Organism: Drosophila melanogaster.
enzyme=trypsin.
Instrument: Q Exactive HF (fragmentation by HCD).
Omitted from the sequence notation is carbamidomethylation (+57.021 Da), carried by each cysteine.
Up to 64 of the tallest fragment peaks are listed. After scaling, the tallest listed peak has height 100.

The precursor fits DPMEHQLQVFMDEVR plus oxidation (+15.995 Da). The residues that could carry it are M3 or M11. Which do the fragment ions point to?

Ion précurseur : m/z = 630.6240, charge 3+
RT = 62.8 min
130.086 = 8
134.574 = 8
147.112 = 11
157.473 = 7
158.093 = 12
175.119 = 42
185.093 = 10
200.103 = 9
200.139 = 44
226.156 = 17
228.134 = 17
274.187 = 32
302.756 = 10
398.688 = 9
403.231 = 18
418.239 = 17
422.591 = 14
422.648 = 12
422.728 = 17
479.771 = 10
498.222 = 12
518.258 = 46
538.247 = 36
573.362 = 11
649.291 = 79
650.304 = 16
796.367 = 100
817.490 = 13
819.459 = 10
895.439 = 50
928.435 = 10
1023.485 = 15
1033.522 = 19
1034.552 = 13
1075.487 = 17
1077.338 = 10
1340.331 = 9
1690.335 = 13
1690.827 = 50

Localized to M3: DPM[Oxidation]EHQLQVFMDEVR. Agreement with y5 at 649.291, y6 at 796.367 and y7 at 895.439 is found for M3 but not for M11.

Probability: 99%
Assigned peaks:
mz,ion
158.09,y1-NH3
175.12,y1
185.09,a2
200.14,QV-CO internal
228.13,QV internal
274.19,y2
398.69,y6++
403.23,y3
498.22,b8++
518.26,y4
649.29,y5
796.37,y6
895.44,y7
1023.49,y8